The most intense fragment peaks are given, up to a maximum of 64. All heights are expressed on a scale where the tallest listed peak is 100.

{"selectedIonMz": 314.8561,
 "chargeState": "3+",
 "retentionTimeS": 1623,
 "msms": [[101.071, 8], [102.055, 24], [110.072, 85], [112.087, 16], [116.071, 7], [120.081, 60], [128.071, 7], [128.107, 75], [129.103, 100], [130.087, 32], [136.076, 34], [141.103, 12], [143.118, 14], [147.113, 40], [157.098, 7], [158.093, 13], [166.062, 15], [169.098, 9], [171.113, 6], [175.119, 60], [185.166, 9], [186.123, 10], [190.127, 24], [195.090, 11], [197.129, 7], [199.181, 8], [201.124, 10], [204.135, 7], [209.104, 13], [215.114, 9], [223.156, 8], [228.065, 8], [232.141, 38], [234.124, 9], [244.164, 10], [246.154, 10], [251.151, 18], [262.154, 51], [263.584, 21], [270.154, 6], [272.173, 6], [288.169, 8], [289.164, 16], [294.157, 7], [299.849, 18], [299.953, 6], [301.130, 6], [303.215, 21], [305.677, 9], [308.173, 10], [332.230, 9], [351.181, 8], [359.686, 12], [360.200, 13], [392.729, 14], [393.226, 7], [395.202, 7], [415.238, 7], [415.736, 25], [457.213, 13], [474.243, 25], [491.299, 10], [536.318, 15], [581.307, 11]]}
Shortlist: {"LHGVGFK(+57.02)K": "75%"}
Labelled peaks:
- 110.072: imm(H)
- 120.081: imm(F)
- 129.103: y1-H2O+
- 130.087: y1-NH3+
- 147.113: y1+
- 223.156: a2+
- 251.151: b2+
- 294.157: int(HGV)
- 308.173: b3+
- 332.230: y2+
- 351.181: int(HGVG)
- 415.238: y7++
- 536.318: y4+

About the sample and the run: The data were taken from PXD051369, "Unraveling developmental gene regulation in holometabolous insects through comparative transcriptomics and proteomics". Taxonomy: Bombyx mori. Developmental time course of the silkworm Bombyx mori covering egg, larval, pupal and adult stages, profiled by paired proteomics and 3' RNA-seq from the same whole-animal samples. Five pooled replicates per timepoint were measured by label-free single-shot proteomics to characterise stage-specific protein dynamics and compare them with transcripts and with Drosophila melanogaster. The sample: material: whole animal; time: pupa, day 3 post-pupation; stage: pupa. Protein digestion was performed with trypsin. Setup: Orbitrap Exploris 480, HCD.